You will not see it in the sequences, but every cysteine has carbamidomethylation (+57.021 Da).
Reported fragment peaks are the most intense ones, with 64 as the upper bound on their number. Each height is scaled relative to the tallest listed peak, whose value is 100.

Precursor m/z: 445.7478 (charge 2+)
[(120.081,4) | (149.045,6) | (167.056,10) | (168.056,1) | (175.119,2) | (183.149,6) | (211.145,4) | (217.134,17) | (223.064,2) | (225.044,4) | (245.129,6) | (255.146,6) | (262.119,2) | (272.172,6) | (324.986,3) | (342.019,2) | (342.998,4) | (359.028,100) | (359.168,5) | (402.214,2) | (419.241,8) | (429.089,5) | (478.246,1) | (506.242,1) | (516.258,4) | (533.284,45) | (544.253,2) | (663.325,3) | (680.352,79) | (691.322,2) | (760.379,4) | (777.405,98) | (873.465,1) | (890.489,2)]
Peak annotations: 120.081: F immonium | 175.119: y1 | 183.149: a2 | 211.145: b2 | 217.134: int(PF-CO) | 245.129: int(PF) | 255.146: y2-NH3 | 262.119: int(FN) | 272.172: y2 | 402.214: y3-NH3 | 419.241: y3 | 506.242: int(PFNF) | 516.258: y4-NH3 | 533.284: y4 | 663.325: y5-NH3 | 680.352: y5 | 760.379: y6-NH3 | 777.405: y6 | 890.489: precursor
Top hit: LPFNFPR (prob. 99%)
Modified residues: none
Elemental formula: C44H63N11O9
Precursor mass error: +0.0 ppm
Protein: protein O-GlcNAc transferase (LOC113498372, A0A7E5W1N0)
Position in protein: 569-575
Observed mass: 889.481 Da

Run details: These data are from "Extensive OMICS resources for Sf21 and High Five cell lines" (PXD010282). The study's record names Spodoptera frugiperda and Trichoplusia ni. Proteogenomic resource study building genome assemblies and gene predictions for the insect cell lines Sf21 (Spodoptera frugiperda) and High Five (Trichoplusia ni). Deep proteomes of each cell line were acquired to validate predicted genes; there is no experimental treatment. Sample details: strain: High Five; material: cells; extract: tryptic peptides, high pH reversed-phase prefractionated; method: MaxQuant Andromeda peak list, HCD FTMS. The proteins underwent trypsin digestion. Fragments with a clear isotope pattern were recalculated as singly charged ions.